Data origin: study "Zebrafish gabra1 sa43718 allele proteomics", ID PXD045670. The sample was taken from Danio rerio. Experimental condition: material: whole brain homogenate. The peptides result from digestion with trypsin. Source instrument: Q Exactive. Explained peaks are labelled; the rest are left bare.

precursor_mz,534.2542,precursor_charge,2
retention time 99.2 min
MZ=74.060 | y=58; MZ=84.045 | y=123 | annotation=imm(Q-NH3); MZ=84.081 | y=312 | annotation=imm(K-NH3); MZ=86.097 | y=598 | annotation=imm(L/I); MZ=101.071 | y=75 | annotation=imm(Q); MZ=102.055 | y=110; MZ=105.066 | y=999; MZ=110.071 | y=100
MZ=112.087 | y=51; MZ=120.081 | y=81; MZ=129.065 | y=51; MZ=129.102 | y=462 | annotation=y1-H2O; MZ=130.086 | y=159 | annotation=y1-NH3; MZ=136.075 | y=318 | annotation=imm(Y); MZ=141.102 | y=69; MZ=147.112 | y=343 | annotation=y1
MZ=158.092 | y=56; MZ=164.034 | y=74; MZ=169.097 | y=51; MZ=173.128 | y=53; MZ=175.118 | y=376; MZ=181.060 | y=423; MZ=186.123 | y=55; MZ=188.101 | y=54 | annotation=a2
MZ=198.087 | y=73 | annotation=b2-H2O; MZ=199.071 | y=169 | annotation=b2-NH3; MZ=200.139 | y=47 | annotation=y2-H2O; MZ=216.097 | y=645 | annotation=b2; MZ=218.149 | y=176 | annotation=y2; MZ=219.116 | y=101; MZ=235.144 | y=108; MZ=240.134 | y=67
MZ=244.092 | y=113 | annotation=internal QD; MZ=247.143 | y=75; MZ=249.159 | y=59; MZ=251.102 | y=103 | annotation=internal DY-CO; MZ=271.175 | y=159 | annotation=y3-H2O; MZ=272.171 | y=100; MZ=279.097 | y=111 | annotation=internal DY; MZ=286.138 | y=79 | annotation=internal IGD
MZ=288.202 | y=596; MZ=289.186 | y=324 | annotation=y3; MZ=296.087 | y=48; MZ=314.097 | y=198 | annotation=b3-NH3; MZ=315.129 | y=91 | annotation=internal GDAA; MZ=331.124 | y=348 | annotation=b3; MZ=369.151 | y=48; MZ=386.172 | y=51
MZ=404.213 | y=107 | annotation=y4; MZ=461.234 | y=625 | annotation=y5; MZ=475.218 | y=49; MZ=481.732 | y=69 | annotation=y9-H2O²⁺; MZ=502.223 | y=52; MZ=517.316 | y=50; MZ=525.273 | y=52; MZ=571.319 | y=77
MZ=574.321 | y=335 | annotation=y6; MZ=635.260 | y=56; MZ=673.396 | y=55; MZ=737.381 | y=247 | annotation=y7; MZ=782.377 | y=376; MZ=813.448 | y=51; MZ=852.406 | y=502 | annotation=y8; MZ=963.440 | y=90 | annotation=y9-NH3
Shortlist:
1. SQDYIGDAAK | 0.99
Modifications: none | Precursor mass error: +0.7 ppm | Share of listed intensity explained: 60% | Bonds covered: 8 of 9 | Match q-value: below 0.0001 | Species: Danio rerio | Stretches of unproven order: S1-Q2